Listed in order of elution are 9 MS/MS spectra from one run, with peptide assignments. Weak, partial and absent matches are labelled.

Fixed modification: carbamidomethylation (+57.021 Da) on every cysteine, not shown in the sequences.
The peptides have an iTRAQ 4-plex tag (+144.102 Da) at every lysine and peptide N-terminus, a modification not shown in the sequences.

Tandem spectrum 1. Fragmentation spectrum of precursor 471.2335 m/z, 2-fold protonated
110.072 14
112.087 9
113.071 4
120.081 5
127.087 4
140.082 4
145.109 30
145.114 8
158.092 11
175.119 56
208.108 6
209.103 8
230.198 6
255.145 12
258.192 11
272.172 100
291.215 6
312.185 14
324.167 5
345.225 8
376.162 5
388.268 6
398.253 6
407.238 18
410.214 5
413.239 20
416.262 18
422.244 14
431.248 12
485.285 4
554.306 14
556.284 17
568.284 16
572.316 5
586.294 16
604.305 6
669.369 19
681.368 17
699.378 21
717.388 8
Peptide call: LSASS[Phospho]PR (fair); else LSAS[Phospho]SPR (speculative)
Annotation under the best match: {"y1": 175.119, "y2": 272.172, "b1": 258.192, "b2": 345.225, "b3": 416.262, "y1-NH3": 158.092, "y2-NH3": 255.145, "y6-H3PO4": 586.294, "b3-H2O": 398.253, "b4-H2O": 485.285, "b5-H3PO4": 572.316, "b6-H3PO4": 669.369, "a1": 230.198, "a3": 388.268, "p-H3PO4 2+": 422.244, "Imm-R-NH3": 112.087, "tag ion": 145.109}

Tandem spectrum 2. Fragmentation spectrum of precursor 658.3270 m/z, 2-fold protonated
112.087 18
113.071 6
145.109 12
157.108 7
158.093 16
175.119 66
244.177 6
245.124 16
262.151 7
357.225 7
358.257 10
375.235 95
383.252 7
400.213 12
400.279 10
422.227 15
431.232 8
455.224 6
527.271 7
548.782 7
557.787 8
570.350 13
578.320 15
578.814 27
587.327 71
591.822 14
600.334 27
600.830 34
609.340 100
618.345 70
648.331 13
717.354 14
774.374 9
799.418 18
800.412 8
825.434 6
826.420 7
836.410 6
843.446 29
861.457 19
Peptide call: VRTS[Phospho]ASDLSR (good); else VRTSAS[Phospho]DLSR (speculative)
Share of listed intensity explained: 53%
Annotation under the best match: {"y1": 175.119, "y2": 262.151, "y3": 375.235, "y6": 648.331, "b1": 244.177, "b2": 400.279, "y1-H2O": 157.108, "y1-NH3": 158.093, "y2-NH3": 245.124, "y3-H2O": 357.225, "y7-H3PO4": 717.354, "b2-NH3": 383.252, "b4-H3PO4": 570.350, "b7-H3PO4": 843.446, "b7-H3PO4 2+": 422.227, "p-H3PO4 2+": 609.340, "Imm-R-NH3": 112.087, "tag ion": 145.109}

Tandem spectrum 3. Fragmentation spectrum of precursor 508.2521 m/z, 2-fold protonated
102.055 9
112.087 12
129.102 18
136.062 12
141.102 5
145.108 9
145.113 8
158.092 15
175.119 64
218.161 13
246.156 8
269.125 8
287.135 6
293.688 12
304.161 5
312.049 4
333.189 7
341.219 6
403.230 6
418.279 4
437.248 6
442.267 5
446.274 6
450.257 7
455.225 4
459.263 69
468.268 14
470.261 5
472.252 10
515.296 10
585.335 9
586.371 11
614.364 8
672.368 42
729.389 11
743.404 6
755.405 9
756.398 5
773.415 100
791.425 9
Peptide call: TSIS[Phospho]VER (firm)
Share of listed intensity explained: 55%
Annotation: {"y1": 175.119, "y2": 304.161, "y3": 403.230, "b1": 246.156, "b2": 333.189, "b3": 446.274, "y1-NH3": 158.092, "y2-NH3": 287.135, "y4-H3PO4": 472.252, "y5-H3PO4": 585.335, "y6-H3PO4": 672.368, "b4-H3PO4": 515.296, "b5-H3PO4": 614.364, "b6-H3PO4": 743.404, "a1": 218.161, "a3": 418.279, "p-H3PO4 2+": 459.263, "Imm-E": 102.055, "Imm-R-NH3": 112.087, "tag ion": 145.108}

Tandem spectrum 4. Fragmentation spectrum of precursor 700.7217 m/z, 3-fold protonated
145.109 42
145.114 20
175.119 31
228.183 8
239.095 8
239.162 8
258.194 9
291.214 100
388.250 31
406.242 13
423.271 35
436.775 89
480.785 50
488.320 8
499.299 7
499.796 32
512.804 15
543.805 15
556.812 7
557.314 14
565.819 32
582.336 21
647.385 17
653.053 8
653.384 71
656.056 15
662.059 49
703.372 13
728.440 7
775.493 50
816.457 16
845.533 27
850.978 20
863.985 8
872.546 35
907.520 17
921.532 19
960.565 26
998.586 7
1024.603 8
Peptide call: LLSKDDTS[Phospho]PPKDK (good)
Share of listed intensity explained: 57%
Annotation: {"y1": 291.214, "y2": 406.242, "y4": 775.493, "y4 2+": 388.250, "y5": 872.546, "y5 2+": 436.775, "b1": 258.194, "b5": 845.533, "b5 2+": 423.271, "b6": 960.565, "b6 2+": 480.785, "y11-H3PO4 2+": 816.457, "b8-H3PO4 2+": 565.819, "int. PPKD": 582.336, "tag ion": 145.109}

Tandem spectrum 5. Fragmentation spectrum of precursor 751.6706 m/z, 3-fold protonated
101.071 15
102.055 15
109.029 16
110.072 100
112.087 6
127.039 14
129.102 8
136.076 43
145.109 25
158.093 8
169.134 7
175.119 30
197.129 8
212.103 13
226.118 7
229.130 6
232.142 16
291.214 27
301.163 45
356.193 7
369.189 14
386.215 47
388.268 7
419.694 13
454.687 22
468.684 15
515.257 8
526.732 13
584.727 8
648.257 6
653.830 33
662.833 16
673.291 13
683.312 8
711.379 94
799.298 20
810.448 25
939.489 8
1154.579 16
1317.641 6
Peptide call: SS[Phospho]PSTDHYSQEVPVEPNR (good)
Share of listed intensity explained: 77%
Annotation: {"y1": 175.119, "y3": 386.215, "y4": 515.257, "y6": 711.379, "y6 2+": 356.193, "y7": 810.448, "y8": 939.489, "y10": 1154.579, "y11": 1317.641, "b1": 232.142, "b6": 799.298, "b7 2+": 468.684, "y1-NH3": 158.093, "y3-NH3": 369.189, "b2-H3PO4": 301.163, "b7-H3PO4 2+": 419.694, "b9-H2O 2+": 584.727, "b11-H3PO4 2+": 673.291, "int. VP-CO": 169.134, "int. VP": 197.129, "int. PN": 212.103, "Imm-Q": 101.071, "Imm-E": 102.055, "Imm-H": 110.072, "Imm-R-NH3": 112.087, "Imm-Y": 136.076, "tag ion": 145.109}

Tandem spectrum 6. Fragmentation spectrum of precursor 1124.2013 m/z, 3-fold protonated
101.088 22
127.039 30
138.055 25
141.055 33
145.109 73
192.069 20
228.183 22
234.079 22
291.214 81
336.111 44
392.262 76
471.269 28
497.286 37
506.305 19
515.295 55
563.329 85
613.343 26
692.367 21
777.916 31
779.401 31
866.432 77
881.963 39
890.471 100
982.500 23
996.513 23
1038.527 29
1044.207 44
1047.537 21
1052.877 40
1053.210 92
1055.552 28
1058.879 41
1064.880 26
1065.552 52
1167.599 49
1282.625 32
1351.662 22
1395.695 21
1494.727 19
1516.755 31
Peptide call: LSTS[Phospho]PATRDEAAS[Phospho]PGAKDTSLSSEGNTK (fair); else LST[Phospho]SPATRDEAAS[Phospho]PGAKDTSLSSEGNTK (speculative); else LS[Phospho]TSPATRDEAAS[Phospho]PGAKDTSLSSEGNTK (speculative)
Annotation under the best match: {"y1": 291.214, "y2": 392.262, "y3": 506.305, "y4": 563.329, "y5": 692.367, "y6": 779.401, "y7": 866.432, "y10": 1167.599, "y11": 1282.625, "y12 2+": 777.916, "y15 2+": 890.471, "y15-NH3 2+": 881.963, "b4-H3PO4": 515.295, "b9-H3PO4": 1055.552, "int. PGAKD": 613.343, "tag ion": 145.109}

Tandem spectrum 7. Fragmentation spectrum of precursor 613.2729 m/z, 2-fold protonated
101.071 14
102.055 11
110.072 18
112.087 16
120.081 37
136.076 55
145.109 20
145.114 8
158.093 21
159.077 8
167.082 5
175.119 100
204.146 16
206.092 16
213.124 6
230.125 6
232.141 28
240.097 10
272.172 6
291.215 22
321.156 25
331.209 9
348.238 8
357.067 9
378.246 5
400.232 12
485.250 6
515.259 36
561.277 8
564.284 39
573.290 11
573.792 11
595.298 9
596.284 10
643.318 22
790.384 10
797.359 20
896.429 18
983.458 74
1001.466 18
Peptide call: SVS[Phospho]DQFYR (firm)
Share of listed intensity explained: 67%
Annotation: {"y1": 175.119, "y3": 485.250, "b1": 232.141, "b2": 331.209, "y1-NH3": 158.093, "y2-NH3": 321.156, "y4-H2O": 595.298, "y4-NH3": 596.284, "y6-H3PO4": 797.359, "y7-H3PO4": 896.429, "b3-H3PO4": 400.232, "b4-H3PO4": 515.259, "b5-H3PO4": 643.318, "b6-H3PO4": 790.384, "a1": 204.146, "p-H3PO4 2+": 564.284, "Imm-Q": 101.071, "Imm-R-NH3": 112.087, "Imm-F": 120.081, "Imm-Y": 136.076, "tag ion": 145.109}

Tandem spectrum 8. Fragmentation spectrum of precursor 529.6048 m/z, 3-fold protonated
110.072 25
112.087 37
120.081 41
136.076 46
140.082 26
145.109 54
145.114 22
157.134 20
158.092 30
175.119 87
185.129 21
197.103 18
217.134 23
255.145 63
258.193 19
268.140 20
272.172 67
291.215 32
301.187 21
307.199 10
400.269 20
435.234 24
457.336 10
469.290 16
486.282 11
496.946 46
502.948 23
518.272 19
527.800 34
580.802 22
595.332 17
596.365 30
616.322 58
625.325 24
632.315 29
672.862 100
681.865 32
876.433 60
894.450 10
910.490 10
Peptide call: LAAGRPFNT[Phospho]YPR (firm)
Share of listed intensity explained: 63%
Annotation: {"y1": 175.119, "y2": 272.172, "y3": 435.234, "b1": 258.193, "b3": 400.269, "b5 2+": 307.199, "b8 2+": 486.282, "y1-NH3": 158.092, "y2-NH3": 255.145, "y4-H3PO4": 518.272, "y5-H3PO4": 632.315, "y7-H3PO4": 876.433, "y10-H3PO4 2+": 580.802, "y11-H3PO4 2+": 616.322, "b5-NH3": 596.365, "b9-H3PO4 2+": 527.800, "p-H3PO4 3+": 496.946, "Imm-R-NH3": 112.087, "Imm-F": 120.081, "Imm-Y": 136.076, "tag ion": 145.109}

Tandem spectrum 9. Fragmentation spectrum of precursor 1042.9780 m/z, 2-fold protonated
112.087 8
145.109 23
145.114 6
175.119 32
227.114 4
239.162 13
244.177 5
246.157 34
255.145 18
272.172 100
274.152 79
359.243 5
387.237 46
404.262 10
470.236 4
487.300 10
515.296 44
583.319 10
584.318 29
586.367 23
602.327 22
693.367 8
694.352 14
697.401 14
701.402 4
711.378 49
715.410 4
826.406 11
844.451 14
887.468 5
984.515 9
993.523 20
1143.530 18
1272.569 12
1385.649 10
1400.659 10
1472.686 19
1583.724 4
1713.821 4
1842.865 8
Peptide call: EIQSLETSEDQLS[Phospho]EPR (firm)
Share of listed intensity explained: 81%
Annotation: {"y1": 175.119, "y2": 272.172, "b1": 274.152, "b2": 387.237, "b3": 515.296, "b4": 602.327, "b5": 715.410, "b6": 844.451, "y2-NH3": 255.145, "y4-H3PO4": 470.236, "y5-H3PO4": 583.319, "y6-H3PO4": 711.378, "y7-H3PO4": 826.406, "y10-H3PO4": 1143.530, "y11-H3PO4": 1272.569, "y12-H3PO4": 1385.649, "y13-H3PO4": 1472.686, "y15-H3PO4": 1713.821, "b4-H2O": 584.318, "b5-H2O": 697.401, "a1": 246.157, "a2": 359.243, "a3": 487.300, "Imm-R-NH3": 112.087, "tag ion": 145.109}

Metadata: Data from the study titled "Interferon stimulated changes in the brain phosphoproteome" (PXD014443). Sample source (organism): Mus musculus. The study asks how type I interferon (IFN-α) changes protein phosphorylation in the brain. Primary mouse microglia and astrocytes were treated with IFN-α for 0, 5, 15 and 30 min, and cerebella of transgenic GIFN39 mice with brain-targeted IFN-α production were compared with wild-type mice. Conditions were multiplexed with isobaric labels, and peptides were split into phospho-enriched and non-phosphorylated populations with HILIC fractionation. Protein digestion was performed with trypsin. Spectrometer: Q Exactive.